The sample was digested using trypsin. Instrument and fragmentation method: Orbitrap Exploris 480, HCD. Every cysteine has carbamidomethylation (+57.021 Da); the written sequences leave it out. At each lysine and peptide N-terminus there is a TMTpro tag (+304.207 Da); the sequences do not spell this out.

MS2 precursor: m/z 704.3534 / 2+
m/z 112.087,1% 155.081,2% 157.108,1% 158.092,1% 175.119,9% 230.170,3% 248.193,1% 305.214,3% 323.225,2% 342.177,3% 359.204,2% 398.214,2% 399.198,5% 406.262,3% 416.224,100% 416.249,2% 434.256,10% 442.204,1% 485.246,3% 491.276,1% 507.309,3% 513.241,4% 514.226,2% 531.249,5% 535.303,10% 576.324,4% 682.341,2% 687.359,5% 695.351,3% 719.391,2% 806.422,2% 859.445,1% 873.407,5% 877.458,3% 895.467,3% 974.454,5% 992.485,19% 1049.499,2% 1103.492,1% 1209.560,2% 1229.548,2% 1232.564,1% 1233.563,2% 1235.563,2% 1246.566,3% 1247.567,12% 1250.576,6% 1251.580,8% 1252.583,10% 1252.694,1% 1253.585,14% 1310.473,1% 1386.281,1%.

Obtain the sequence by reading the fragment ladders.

Taking the precursor at m/z 704.3534 with its charge of 2+, we get a neutral mass of 1406.692 Da.

y ions, from the C-terminus, starting at water plus a proton (19.018):
y1 175.119: +156.101 = R
y3 359.204: +184.085 = perhaps P + S (order unknown)
y4 416.224: +57.020 = G
y5 531.249: +115.025 = perhaps D
y 873.407: +342.158 = a gap, left open
y 974.454: +101.047 = T
From the final y ion to the whole peptide (MH+): 433.25 = E with the terminal +304.21

The b-ion series, read from the N-terminus, with a start of 1.007 (one proton):
b1 434.256: +433.249 = E with the terminal +304.21
b2 535.303: +101.047 = T
b4 719.391: +184.088 = perhaps P + S (order unknown)
b5 806.422: +87.031 = S
b6 877.458: +71.036 = A
b7 992.485: +115.027 = perhaps D
b8 1049.499: +57.014 = G
The whole peptide (MH+ - H2O) lies 340.19 above the last b ion, matching a gap, left open

Together the steps give ET[gap 184.088]SA[gap 115.027]G[gap 184.085]R, with each open stretch written as its mass.

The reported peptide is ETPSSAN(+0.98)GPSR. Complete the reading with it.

PS weighs 184.085, for the gap of 184.088.
N(+0.98) weighs 115.027, for the gap of 115.027.
PS weighs 184.085, for the gap of 184.085.
The whole peptide comes to 1406.696 Da, against 1406.692 measured.

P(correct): 0.99
Annotated peaks: 175.119 y1, 359.204 y3, 416.224 y4, 531.249 y5, 873.407 y9, 974.454 y10, 434.256 b1, 535.303 b2, 719.391 b4, 806.422 b5, 877.458 b6, 992.485 b7, 1049.499 b8, 157.108 y1-H2O, 158.092 y1-NH3, 342.177 y3-NH3, 398.214 y4-H2O, 399.198 y4-NH3, 513.241 y5-H2O, 514.226 y5-NH3, 859.445 b6-H2O, 406.262 a1, 507.309 a2, 695.351 p-H2O 2+, 155.081 int. GP, 112.087 imm R-NH3, 305.214 cleaved tag